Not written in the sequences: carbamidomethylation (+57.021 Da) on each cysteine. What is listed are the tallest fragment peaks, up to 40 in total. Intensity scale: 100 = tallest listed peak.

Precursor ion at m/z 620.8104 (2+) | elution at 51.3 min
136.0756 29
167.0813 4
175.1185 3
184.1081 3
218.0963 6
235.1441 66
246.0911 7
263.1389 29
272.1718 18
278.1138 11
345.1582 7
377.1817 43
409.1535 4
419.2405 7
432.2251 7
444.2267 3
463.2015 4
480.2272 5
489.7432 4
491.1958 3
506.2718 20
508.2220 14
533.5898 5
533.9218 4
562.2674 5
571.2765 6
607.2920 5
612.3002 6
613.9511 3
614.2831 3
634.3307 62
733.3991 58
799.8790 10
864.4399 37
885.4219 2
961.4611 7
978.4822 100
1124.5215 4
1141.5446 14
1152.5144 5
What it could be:
#1 VYNMVQSFPR (firm, 99%)
Formula: C56H85N15O15S | Calculated mass: 1239.6070 Da | Precursor mass error: -0.6 ppm | Share of listed intensity explained: 92% | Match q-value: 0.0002 | Protein: Pre-mRNA-splicing factor brr2 (brr2, Q9UT24) | Species: Schizosaccharomyces pombe | Order taken from the database: none
Ion assignments: 136.0756 (imm(Y)) | 175.1185 (y1) | 218.0963 (int. NM-CO) | 235.1441 (a2) | 246.0911 (int. NM) | 263.1389 (b2) | 272.1718 (y2) | 278.1138 (int. YN) | 345.1582 (int. NMV) | 377.1817 (b3) | 409.1535 (int. YNM) | 419.2405 (y3) | 480.2272 (a4) | 489.7432 (y8(2+)) | 491.1958 (b4-NH3) | 506.2718 (y4) | 508.2220 (b4) | 562.2674 (y9-H2O(2+)) | 571.2765 (y9(2+)) | 607.2920 (b5) | 612.3002 (prec-NH3(2+)) | 634.3307 (y5) | 733.3991 (y6) | 864.4399 (y7) | 961.4611 (y8-NH3) | 978.4822 (y8) | 1124.5215 (y9-NH3) | 1141.5446 (y9)

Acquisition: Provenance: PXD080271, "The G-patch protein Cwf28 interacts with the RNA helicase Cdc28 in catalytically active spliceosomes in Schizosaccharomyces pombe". Sample organism: Schizosaccharomyces pombe. Conditions of this sample: strain: h- cwf28-TAP::KanMX4; genotype: Cwf28 C-terminally TAP-tagged; material: tandem affinity purification eluate from cells; treatment: bait: Cwf28-TAP; medium: YE + 5S, 32 °C; extract: tandem affinity purification, tryptic digest. The protease here was trypsin. Setup: LTQ Orbitrap Elite, HCD.